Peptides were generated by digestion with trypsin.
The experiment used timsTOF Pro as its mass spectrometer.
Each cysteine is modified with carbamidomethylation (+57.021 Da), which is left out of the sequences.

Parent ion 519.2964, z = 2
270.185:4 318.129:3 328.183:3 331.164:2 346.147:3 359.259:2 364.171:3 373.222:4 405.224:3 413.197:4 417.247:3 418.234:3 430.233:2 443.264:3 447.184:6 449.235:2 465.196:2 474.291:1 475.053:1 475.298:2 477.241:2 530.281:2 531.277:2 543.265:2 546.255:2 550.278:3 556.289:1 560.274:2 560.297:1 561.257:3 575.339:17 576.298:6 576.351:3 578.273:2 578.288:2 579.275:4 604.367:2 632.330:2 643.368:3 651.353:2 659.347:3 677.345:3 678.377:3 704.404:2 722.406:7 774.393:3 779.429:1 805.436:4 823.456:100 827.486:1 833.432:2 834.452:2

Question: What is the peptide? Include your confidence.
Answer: TITFTDLVK, 99%

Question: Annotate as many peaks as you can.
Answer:
internal TFTD: 465.20
y4: 474.29
y5: 575.34
y6: 722.41
y7-H2O: 805.44
y7: 823.46